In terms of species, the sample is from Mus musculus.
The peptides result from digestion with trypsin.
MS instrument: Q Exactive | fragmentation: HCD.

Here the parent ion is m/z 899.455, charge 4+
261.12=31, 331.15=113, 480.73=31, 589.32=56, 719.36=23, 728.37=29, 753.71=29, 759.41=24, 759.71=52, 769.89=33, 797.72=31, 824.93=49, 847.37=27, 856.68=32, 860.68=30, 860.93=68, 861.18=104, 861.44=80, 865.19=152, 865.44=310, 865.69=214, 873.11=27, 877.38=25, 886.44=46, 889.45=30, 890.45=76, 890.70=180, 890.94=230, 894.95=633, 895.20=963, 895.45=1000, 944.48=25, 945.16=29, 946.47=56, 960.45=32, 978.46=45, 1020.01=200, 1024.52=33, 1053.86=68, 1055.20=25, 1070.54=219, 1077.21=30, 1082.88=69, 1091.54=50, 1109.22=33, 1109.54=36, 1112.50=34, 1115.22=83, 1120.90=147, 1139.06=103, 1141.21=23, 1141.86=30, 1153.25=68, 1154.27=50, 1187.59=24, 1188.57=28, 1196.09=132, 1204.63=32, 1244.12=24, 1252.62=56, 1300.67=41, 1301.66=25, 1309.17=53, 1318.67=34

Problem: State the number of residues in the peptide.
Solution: It has 31 residues.

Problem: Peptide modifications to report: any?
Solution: No reportable modification.

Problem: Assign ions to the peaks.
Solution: 589.32 -> y10^2+, 824.93 -> y14^2+, 889.45 -> y15^2+, 946.47 -> y16^2+, 1020.01 -> y17^2+, 1070.54 -> y18^2+, 1139.06 -> y19^2+, 759.71 -> y19^3+, 1196.09 -> y20^2+, 797.72 -> y20^3+, 1252.62 -> y21^2+, 1309.17 -> y22^2+, 873.11 -> y22^3+, 944.48 -> y24^3+, 1082.88 -> y28^3+, 1120.90 -> y29^3+, 1153.25 -> y30^3+, 865.19 -> y30^4+, 978.46 -> b9, 1091.54 -> b10, 1204.63 -> b11, 1318.67 -> b12, 728.37 -> b13^2+, 1244.12 -> y21-NH3^2+, 331.15 -> b3-H2O, 847.37 -> b8-H2O, 960.45 -> b9-H2O, 480.73 -> b9-H2O^2+, 1187.59 -> b11-NH3, 1300.67 -> b12-H2O, 1301.66 -> b12-NH3, 719.36 -> b13-H2O^2+, 769.89 -> b14-H2O^2+, 894.95 -> precursor-H2O^4+, 895.20 -> precursor-NH3^4+, 865.44 -> y30^4+ iso1, 865.69 -> y30^4+ iso2, 895.45 -> precursor-NH3^4+ iso1

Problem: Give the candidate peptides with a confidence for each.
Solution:
  HPNGTQETILLNHTFNETQIEWFRAGSALNR - firm, 99%